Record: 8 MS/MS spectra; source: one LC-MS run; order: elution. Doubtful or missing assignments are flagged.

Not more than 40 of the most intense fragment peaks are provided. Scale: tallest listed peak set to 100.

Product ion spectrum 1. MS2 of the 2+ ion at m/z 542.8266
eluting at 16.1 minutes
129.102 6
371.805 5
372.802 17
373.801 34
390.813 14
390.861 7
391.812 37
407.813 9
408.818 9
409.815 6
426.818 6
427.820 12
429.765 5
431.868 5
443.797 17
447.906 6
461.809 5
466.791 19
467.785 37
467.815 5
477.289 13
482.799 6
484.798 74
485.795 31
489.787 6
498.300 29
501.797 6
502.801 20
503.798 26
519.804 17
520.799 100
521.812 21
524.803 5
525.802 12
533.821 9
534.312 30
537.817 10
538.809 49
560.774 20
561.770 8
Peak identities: none
Possible sequences: no peptide assigned

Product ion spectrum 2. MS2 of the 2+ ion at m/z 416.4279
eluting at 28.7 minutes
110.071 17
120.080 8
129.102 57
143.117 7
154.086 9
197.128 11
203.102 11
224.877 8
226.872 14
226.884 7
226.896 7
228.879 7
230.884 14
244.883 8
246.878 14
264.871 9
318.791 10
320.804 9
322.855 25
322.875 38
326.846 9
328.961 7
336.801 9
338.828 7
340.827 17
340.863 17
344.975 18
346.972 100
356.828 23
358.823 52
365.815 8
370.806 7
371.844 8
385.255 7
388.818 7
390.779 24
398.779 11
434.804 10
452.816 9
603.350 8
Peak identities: none
Possible sequences: not identified

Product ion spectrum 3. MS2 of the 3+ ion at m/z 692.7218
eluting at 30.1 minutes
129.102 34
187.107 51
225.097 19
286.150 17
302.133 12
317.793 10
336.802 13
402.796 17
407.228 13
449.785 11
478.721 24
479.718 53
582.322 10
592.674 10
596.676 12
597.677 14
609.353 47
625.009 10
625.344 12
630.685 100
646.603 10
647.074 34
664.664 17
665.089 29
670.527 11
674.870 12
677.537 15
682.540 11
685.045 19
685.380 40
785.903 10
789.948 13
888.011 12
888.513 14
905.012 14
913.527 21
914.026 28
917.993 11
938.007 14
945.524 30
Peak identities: 187.11 y2, 302.13 y3, 789.95 b13^2, 888.01 b15^2, 888.51 b15^2+i, 945.52 b16^2
Possible sequences: {"KPARRKRLPEM(+15.99)AQPVDPA": "60%"}

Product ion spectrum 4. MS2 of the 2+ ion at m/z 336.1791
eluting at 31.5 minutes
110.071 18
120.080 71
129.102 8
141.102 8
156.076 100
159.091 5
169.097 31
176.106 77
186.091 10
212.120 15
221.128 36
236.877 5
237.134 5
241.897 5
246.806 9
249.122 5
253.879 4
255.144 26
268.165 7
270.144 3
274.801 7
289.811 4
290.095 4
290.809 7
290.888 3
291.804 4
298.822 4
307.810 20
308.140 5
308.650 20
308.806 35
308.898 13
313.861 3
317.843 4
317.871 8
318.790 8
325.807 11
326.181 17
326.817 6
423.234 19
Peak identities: none
Possible sequences: unknown

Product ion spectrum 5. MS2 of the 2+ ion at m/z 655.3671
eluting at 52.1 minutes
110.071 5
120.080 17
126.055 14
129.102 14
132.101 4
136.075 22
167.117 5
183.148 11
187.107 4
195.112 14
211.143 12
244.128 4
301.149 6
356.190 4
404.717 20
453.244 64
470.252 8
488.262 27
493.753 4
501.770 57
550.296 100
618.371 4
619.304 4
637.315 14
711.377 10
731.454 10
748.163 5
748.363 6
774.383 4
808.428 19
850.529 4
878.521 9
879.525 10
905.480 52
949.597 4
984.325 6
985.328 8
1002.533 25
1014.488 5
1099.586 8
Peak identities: 132.10 y1, 167.12 int(PP-28), 183.15 a2, 195.11 int(PP), 211.14 b2, 356.19 y7^2, 404.72 y8^2, 453.24 y9^2, 501.77 y10^2, 550.30 y11^2, 711.38 y7, 808.43 y8, 905.48 y9, 1002.53 y10, 1099.59 y11
Possible sequences: {"PLPPPPPPRGGDL": "98%"}
Elemental formula: C61H96N16O16
Calculated monoisotopic mass: 1308.7190 Da
Mass error: +0.5 ppm
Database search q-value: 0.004

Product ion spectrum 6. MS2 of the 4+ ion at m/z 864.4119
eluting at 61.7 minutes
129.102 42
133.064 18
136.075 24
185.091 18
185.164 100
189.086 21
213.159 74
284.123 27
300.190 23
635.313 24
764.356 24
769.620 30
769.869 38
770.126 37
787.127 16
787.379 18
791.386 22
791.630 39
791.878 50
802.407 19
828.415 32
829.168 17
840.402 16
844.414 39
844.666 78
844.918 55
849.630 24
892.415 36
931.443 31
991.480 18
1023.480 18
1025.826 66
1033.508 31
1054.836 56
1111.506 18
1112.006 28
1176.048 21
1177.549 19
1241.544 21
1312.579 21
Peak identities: none
Possible sequences: no reliable match

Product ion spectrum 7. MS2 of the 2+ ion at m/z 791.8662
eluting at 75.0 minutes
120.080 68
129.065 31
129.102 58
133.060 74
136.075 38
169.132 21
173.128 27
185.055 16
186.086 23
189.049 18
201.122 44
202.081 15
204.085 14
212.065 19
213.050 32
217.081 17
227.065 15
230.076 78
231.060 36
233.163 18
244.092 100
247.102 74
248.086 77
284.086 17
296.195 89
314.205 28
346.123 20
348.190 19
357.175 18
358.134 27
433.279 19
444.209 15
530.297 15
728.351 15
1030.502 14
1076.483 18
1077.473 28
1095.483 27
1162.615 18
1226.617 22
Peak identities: none
Possible sequences: no peptide assigned

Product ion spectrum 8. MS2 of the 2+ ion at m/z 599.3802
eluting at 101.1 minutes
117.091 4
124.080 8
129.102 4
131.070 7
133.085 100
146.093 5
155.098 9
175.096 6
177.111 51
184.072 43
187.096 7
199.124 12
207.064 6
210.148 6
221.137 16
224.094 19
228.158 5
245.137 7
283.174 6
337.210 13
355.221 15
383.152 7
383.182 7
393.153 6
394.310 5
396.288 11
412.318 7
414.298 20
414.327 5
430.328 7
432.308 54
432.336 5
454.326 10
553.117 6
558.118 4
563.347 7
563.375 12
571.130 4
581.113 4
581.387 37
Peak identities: none
Possible sequences: not identified

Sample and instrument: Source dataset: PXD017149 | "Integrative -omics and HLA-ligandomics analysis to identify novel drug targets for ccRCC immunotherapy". The sample analysed here came from Homo sapiens. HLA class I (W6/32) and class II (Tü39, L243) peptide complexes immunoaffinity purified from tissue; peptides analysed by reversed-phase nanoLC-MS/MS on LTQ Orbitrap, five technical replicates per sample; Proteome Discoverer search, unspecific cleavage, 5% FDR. The sample: material: tumor tissue; clinical group: clear cell renal cell carcinoma; extract: HLA class II peptides (Tü39 and L243 immunoprecipitation). The analysis was done without digesting the sample with a protease. Fragmentation was carried out by HCD, with LTQ Orbitrap as the instrument.